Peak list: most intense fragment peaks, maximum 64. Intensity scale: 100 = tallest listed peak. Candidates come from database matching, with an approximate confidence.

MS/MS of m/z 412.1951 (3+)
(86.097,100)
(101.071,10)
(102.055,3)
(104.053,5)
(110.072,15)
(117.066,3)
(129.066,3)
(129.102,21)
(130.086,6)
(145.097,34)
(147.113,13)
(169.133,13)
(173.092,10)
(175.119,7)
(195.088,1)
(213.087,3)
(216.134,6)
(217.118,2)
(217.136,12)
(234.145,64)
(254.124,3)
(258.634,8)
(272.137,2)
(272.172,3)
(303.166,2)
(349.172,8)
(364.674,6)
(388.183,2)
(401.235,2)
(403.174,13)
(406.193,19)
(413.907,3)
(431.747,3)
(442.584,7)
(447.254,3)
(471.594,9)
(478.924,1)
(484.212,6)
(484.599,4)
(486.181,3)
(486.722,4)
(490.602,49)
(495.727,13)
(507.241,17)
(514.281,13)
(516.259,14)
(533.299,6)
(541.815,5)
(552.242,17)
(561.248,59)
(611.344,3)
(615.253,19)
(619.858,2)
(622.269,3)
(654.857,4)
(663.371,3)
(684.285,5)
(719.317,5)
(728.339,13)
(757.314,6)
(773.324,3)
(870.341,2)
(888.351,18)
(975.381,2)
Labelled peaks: 147.11 = y1 +K, 234.15 = y2 +S, 349.17 = y3 +N(deam), 406.19 = y4 +G, 507.24 = y5 +T, 254.12 = y5++, 622.27 = y6 +D, 719.32 = y7 +P, 495.73 = y9++ +RD, 561.25 = y10++ +M, 401.24 = b3 +IMR, 516.26 = b4 +D, 258.63 = b4++, 728.34 = b6 +PD, 364.67 = b6++, 129.10 = y1-H2O, 130.09 = y1-NH3, 216.13 = y2-H2O, 217.12 = y2-NH3, 388.18 = y4-H2O, 195.09 = y4-NH3++, 486.72 = y9-H2O++, 552.24 = y10-H2O++, 217.14 = a2, 213.09 = int. DP, 272.14 = int. RD, 403.17 = int. MRD, 484.21 = int. RDPD, 486.18 = int. PDTGN(deam), 86.10 = imm L/I, 104.05 = imm M
Possible peptides: {"IMRDPDTGN(deam)SK": 0.99}
Modified residues: deamidation on N9
Molecular formula: C49H83N15O20S
Mass error: -2.0 ppm
Bond coverage: 10 of 10
Organism: Homo sapiens
Observed mass: 1233.563 Da
Order taken from the database: none

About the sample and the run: Source species: Homo sapiens. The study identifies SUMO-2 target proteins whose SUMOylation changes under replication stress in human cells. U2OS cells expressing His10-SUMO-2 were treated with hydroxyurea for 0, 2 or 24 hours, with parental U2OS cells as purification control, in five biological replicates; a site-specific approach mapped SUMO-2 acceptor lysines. Sample conditions: strain: U2OS; treatment: hydroxyurea; time: 24 h; extract: His10-SUMO-2 conjugate purification (denaturing). The enzyme used for digestion was trypsin. Fragmentation was done with HCD.